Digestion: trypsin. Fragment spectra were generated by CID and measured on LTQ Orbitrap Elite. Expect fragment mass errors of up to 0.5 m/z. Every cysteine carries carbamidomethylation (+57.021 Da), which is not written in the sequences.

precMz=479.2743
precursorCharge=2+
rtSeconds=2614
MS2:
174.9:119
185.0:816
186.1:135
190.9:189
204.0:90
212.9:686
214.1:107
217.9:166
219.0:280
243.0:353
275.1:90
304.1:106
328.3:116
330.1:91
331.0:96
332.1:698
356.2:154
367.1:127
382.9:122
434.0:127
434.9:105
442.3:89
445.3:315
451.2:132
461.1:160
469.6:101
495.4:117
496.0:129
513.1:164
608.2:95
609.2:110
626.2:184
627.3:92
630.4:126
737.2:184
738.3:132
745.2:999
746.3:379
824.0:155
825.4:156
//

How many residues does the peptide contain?
Residues: 10.

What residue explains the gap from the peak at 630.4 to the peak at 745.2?
That is a gap of 114.8, so it matches aspartate (D) (residue mass 115.0).

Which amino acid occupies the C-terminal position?
Alanine (A)

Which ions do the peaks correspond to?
{"217.9": "y2 +KA", "275.1": "y3 +G", "332.1": "y4 +G", "445.3": "y5 +I", "630.4": "y7 +NA", "745.2": "y8 +D", "212.9": "b2 +VL", "328.3": "b3 +D", "442.3": "b4 +N", "513.1": "b5 +A", "626.2": "b6 +I", "496.0": "b5-NH3", "608.2": "b6-H2O", "609.2": "b6-NH3", "185.0": "a2", "627.3": "b6 isotope", "746.3": "y8 isotope"}

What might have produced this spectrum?
VLDNAIGGKA
Est. probability: 0.99

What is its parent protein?
Iron(3+)-hydroxamate-binding protein FhuD (fhuD, P07822), residues 287 to 296.